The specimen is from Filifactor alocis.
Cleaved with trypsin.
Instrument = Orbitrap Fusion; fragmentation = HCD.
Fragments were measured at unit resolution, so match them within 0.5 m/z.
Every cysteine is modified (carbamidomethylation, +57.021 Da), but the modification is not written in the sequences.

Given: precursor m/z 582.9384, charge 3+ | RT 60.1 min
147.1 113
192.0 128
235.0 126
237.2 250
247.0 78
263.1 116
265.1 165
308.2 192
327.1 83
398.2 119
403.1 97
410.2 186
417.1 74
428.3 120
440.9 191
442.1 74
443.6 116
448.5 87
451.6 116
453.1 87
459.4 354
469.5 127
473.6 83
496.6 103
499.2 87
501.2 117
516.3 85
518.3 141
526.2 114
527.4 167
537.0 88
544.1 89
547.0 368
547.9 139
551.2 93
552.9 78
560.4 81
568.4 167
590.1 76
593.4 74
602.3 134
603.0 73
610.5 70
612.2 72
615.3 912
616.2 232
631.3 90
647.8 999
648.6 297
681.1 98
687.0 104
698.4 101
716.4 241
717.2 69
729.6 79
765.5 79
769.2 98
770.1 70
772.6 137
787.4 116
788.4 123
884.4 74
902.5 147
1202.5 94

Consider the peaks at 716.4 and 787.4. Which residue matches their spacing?
A residue mass of 71.0, that of alanine (A), matches the observed gap of 71.0.

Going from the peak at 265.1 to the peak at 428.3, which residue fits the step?
Gap of 163.2 observed, consistent with residue mass 163.1 for tyrosine (Y).

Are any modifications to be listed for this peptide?
The answer is no.

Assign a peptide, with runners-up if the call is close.
YTYVGNFDATPDNAAK (99%)

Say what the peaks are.
147.1 (y1) | 237.2 (a2) | 247.0 (b2-H2O) | 265.1 (b2) | 308.2 (y6^2+) | 403.1 (y4) | 410.2 (b3-H2O) | 428.3 (b3) | 451.6 (y9^2+) | 501.2 (y5-NH3) | 516.3 (b9^2+ or y10-H2O^2+) | 518.3 (y5) | 527.4 (b4) | 615.3 (y6) | 616.2 (y6 iso1) | 698.4 (b6 or y7-H2O) | 716.4 (y7) | 717.2 (y7 iso1) | 765.5 (b14^2+) | 787.4 (y8) | 884.4 (y9-H2O) | 902.5 (y9)

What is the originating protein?
Basic membrane protein (HMPREF0389_01008, D6GQN3), residues 214 to 229.

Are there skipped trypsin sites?
The peptide contains none.